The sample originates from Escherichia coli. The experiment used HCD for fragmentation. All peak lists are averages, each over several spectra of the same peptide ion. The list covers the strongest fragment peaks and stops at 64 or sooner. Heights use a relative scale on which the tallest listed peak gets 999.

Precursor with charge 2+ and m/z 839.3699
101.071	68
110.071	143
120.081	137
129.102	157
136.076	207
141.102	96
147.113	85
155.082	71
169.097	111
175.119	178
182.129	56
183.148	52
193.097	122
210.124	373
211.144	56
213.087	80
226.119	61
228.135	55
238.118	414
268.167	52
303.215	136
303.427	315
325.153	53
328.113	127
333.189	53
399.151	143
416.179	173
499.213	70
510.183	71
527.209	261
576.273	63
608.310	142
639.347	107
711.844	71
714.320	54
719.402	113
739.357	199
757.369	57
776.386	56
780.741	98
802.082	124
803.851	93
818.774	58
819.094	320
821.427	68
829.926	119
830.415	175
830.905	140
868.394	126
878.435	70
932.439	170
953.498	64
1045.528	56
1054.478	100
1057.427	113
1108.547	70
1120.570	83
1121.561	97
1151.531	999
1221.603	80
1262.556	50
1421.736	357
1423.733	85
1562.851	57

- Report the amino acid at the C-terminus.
  The residue is arginine (R).

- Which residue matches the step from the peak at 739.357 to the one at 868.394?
  Subtraction gives 129.037, which matches the residue mass of glutamate (E) (129.043).

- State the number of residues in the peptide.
  It has 15 residues.

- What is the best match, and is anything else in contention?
  APDDQPWEMGFAASR
Assignment confidence: secure

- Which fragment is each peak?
  101.07 -> imm. Q | 120.08 -> imm. F | 141.10 -> a2 | 169.10 -> b2 | 175.12 -> y1 | 328.11 -> int PDD | 333.19 -> y3 | 399.15 -> b4 | 499.21 -> a5 | 510.18 -> b5-NH3 | 527.21 -> b5 | 576.27 -> y10^2 | 608.31 -> y6 | 739.36 -> y7 | 803.85 -> y14^2 | 868.39 -> y8 | 1054.48 -> y9 | 1151.53 -> y10 | 1262.56 -> y11-NH3

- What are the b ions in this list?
  b2, b4 and b5.

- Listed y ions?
  y1, y3, y6, y7, y8, y9, y10 and y14.